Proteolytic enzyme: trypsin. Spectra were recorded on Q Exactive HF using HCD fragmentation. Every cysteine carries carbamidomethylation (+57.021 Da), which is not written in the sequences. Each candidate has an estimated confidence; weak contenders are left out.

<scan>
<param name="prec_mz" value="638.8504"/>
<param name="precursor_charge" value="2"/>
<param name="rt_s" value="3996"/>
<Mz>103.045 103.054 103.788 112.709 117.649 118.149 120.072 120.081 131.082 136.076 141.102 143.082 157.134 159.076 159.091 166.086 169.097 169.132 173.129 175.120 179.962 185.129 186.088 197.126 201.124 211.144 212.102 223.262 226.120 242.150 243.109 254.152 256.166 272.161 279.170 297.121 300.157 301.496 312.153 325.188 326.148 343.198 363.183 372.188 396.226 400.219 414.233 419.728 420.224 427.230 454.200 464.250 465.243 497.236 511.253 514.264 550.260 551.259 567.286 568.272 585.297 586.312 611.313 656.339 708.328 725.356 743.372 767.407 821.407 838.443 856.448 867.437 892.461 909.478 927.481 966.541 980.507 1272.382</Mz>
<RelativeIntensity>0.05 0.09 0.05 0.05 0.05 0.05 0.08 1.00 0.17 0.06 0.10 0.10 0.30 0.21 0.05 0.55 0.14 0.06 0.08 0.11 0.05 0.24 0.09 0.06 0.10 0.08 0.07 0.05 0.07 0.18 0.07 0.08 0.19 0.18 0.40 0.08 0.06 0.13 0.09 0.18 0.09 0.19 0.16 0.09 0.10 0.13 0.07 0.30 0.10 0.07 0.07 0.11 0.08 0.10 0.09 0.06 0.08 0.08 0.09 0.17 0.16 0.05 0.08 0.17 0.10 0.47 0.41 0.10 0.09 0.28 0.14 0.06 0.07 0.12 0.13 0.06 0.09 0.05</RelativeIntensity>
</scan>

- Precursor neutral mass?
  1275.686 Da, i.e. (m/z − 1.00728) × 2.

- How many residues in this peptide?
  Residue count: 13.

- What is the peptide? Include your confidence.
  1) SALQNAASIAALF (0.99)

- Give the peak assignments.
  120.081: immonium F
166.086: y1
725.356: b8-H2O
743.372: b8
279.170: y2
157.134: int. AL-CO
838.443: b9-H2O
185.129: int. AL
159.076: b2
343.198: int. AASI
256.166: int. IAA
272.161: b3
242.150: int. LQ
131.082: a2
568.272: b6-NH3
656.339: b7
585.297: b6
856.448: b9
927.481: b10
400.219: b4
909.478: b10-H2O
143.082: int. AA
201.124: int. SI
497.236: b5-NH3
186.088: int. NA
567.286: b6-H2O
980.507: b11-H2O
254.152: b3-H2O
173.129: int. SI-CO
427.230: int. ALQN
243.109: int. QN
514.264: b5

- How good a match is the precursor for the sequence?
  Since the calculated m/z is 638.8484, the error works out to +3.1 ppm.

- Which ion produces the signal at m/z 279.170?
  The m/z 279.170 peak is y2, meaning the last 2 residues (LF), charge 1+.